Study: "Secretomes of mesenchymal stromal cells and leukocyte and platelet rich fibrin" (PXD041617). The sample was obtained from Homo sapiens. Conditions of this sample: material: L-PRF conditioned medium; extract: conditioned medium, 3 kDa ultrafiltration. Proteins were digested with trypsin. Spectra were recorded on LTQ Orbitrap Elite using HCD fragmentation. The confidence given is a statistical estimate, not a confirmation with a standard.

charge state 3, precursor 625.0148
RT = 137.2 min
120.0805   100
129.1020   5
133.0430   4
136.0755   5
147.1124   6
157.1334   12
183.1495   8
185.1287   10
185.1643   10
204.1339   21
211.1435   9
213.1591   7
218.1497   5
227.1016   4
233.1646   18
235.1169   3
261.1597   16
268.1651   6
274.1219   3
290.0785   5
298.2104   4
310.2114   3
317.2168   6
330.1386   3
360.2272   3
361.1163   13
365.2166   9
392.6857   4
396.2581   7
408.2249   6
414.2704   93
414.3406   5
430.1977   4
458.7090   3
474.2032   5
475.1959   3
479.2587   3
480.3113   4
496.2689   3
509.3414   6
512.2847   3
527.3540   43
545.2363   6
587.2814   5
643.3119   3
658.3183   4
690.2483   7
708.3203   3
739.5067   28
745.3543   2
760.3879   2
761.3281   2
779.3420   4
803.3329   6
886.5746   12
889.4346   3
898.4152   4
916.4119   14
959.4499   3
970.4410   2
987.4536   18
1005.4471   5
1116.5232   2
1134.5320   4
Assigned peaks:
ion	m/z
y1 +K	147.11
y2 +G	204.13
y3 +L	317.22
y4 +P	414.27
y5 +L	527.35
y7 +LV	739.51
y8 +F	886.57
b2 +AL	185.13
b3 +I	298.21
b5 +C(+57.02)E	587.28
b6 +A	658.32
b7 +S	745.35
b10 +GGG	916.41
b11 +A	987.45
b12 +F	1134.53
y1-H2O	129.10
y4-H2O	396.26
b10-H2O	898.42
a2	157.13
internal LP-CO	183.15
internal LV-CO	185.16
internal LP	211.14
internal LV	213.16
internal FL-CO	233.16
internal FL	261.16
internal PLG	268.17
internal IC(+57.02)	274.12
internal C(+57.02)E	290.08
internal VLP	310.21
internal FLV	360.23
internal C(+57.02)EA	361.12
internal IC(+57.02)EA	474.20
immonium F	120.08
immonium C(cam)	133.04
Best candidate: ALIC(+57.02)EASGGGAFLVLPLGK
Probability correct: 0.99
PTMs: carbamidomethylation on C4
Chemical formula: C85H141N21O24S
Calculated mass: 1872.0179 Da
Precursor error: +2.5 ppm
From protein: Coronin-1A (CORO1A, P31146)
Peptide ends: one end was not made by the enzyme